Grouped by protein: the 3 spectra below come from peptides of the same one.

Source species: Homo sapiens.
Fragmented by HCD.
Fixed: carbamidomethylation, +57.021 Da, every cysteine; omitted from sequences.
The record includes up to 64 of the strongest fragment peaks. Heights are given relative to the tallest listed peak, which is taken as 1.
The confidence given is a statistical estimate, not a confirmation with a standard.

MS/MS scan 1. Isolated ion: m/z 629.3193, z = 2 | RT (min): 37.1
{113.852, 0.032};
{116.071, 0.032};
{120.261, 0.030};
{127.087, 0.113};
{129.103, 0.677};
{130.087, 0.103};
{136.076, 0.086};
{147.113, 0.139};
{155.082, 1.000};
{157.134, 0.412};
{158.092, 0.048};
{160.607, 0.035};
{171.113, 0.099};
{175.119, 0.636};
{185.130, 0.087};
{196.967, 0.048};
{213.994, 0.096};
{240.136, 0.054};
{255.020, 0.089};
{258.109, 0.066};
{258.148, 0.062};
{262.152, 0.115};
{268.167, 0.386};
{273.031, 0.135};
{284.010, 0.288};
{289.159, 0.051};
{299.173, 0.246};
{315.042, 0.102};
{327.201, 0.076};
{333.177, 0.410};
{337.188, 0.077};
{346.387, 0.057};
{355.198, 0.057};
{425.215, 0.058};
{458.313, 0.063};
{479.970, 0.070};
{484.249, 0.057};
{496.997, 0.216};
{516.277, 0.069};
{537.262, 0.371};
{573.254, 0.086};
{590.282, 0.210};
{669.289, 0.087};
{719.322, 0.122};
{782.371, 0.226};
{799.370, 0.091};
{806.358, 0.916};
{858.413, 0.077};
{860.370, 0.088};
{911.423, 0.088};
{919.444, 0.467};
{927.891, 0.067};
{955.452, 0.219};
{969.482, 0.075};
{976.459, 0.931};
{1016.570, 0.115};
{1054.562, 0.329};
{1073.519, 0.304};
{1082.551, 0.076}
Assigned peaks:
129.103 y1-H2O
130.087 y1-NH3
147.113 y1
157.134 a2
185.130 b2
258.148 y2-H2O
268.167 LPG internal
333.177 y3
355.198 PGLS internal
537.262 y10 2+
573.254 y5-NH3
590.282 y5
719.322 y6
806.358 y7
919.444 y8
976.459 y9
1073.519 y10
Best match: ALPGLSEQEGQ[Deamidated]K
Chance of being right: 99%

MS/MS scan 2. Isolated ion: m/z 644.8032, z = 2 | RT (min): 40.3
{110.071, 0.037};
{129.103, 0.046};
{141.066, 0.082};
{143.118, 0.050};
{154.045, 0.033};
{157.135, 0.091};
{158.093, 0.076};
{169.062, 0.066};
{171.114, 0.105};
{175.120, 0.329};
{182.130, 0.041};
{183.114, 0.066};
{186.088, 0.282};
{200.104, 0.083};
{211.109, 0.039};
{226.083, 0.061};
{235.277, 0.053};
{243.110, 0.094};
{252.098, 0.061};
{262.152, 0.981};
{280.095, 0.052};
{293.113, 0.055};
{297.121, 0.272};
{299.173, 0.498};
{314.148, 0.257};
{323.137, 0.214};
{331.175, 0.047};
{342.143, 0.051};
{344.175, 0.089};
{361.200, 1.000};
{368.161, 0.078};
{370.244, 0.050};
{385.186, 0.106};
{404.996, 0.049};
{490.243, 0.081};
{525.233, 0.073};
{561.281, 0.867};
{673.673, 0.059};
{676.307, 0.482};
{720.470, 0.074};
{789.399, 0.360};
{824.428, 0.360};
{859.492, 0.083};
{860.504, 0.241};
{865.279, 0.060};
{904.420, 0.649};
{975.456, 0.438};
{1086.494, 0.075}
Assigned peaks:
158.093 a2
169.062 b2-NH3
175.120 y1
186.088 b2
200.104 QA internal
243.110 NQ internal
297.121 b3-NH3
314.148 b3
344.175 y2-NH3
361.200 y2
368.161 b4-NH3
385.186 b4
490.243 y3
561.281 y4
676.307 y5
789.399 y6
904.420 y7
975.456 y8
1086.494 y9-NH3
Best match: ANQADLDAEWR
Chance of being right: 99%

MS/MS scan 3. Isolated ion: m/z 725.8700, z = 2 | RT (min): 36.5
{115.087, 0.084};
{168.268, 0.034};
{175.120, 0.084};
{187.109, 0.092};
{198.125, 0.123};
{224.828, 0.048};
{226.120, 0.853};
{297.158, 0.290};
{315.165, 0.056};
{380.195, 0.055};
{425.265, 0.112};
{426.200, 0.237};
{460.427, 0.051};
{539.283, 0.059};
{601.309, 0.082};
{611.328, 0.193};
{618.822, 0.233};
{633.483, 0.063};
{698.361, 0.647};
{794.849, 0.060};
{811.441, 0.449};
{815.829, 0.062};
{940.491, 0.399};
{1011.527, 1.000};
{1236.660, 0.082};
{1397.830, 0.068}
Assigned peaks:
175.120 y1
187.109 a2
198.125 PQ-CO internal
226.120 PQ internal
297.158 PQA internal
380.195 EHL internal
425.265 y3
426.200 PQAE internal
539.283 PQAEI internal
611.328 y5
618.822 y11 2+
698.361 y6
811.441 y7
940.491 y8
1011.527 y9
Best match: DVPQAEISGEHLR
Chance of being right: 99%

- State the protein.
  Glypican-1 (GPC1, P35052).

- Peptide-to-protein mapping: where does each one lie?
  DVPQAEISGEHLR (48-60), ANQADLDAEWR (281-291), ALPGLSEQEGQK (517-528).

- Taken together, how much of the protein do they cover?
  6% coverage, from 36 of 558 residues.